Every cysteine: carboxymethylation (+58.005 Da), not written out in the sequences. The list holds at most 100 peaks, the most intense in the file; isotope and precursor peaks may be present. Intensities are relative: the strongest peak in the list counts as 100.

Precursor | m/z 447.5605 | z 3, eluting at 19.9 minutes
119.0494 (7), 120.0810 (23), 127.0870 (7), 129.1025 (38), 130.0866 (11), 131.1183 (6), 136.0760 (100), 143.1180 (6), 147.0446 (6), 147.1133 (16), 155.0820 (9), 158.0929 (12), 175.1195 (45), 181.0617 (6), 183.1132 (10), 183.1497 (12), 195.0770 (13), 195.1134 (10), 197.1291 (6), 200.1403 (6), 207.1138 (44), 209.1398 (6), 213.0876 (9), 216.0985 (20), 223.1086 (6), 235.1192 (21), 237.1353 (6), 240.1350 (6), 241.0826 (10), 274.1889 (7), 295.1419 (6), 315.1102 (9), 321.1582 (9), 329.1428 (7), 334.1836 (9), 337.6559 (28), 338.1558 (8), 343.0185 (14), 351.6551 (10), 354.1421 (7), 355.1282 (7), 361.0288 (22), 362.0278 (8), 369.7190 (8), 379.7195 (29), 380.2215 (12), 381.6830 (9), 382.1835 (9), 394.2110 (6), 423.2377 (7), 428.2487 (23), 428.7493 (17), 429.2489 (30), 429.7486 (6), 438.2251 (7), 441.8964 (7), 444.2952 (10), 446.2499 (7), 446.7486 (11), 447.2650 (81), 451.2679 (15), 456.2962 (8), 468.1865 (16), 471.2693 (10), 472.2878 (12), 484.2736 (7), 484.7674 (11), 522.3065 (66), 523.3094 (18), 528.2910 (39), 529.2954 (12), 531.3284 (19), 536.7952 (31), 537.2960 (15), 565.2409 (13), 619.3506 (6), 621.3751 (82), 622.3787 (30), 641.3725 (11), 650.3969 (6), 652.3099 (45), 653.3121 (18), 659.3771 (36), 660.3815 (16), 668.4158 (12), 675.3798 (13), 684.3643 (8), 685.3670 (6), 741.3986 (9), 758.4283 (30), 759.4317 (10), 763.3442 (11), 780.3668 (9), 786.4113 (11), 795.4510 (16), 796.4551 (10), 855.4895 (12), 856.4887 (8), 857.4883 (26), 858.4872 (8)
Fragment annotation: 175.1195 -> y1, 451.2679 -> y3, 522.3065 -> y4, 621.3751 -> y5, 758.4283 -> y6, 379.7195 -> y6 2+, 855.4895 -> y7, 428.2487 -> y7 2+, 158.0929 -> y1-NH3, 321.1582 -> y2-NH3, 741.3986 -> y6-NH3, 241.0826 -> b2-NH3, 354.1421 -> b3-H2O, 355.1282 -> b3-NH3, 468.1865 -> b4-H2O, 565.2409 -> b5-H2O, 351.6551 -> b6-H2O 2+, 447.2650 -> internal VALY, 136.0760 -> immonium Y, 380.2215 -> y6 2+ isotope, 428.7493 -> y7 2+ isotope, 523.3094 -> y4 isotope, 622.3787 -> y5 isotope, 759.4317 -> y6 isotope, 856.4887 -> y7 isotope
Assignment: QENNPHVALYR - 0.99
Molecular formula: C58H89N19O18; Share of listed intensity explained: 41%; Bonds covered: 6 of 10; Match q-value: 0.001; Order not fixed by the main ion series: Q1-N4, L9-Y10

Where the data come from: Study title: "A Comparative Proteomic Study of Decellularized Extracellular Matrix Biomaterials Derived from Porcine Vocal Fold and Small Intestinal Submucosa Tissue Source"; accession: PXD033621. This sample is of Sus scrofa origin. Recorded for this sample: material: vocal fold; treatment: decellularized. Digestion: trypsin. Data were collected on Orbitrap Fusion.